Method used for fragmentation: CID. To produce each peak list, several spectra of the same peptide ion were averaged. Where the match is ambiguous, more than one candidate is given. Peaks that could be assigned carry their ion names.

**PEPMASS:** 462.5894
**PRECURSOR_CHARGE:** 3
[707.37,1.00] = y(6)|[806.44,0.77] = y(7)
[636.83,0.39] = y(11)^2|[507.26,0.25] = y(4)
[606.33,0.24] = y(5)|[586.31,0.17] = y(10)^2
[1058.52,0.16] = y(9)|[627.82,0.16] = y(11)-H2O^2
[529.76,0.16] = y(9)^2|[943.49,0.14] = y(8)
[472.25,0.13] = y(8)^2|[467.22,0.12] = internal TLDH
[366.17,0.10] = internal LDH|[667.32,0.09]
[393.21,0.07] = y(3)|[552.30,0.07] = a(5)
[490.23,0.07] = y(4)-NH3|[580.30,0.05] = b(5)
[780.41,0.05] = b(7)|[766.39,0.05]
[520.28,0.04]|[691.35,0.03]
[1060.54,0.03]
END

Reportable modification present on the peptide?
No, none.

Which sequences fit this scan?
- ITLDHVTVNFAR (prob. 99%)

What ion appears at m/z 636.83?
m/z 636.83 is assigned as y(11)^2, that is, the last 11 residues (TLDHVTVNFAR), charge 2+.

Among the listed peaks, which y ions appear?
y3, y4, y5, y6, y7, y8, y9, y10 and y11.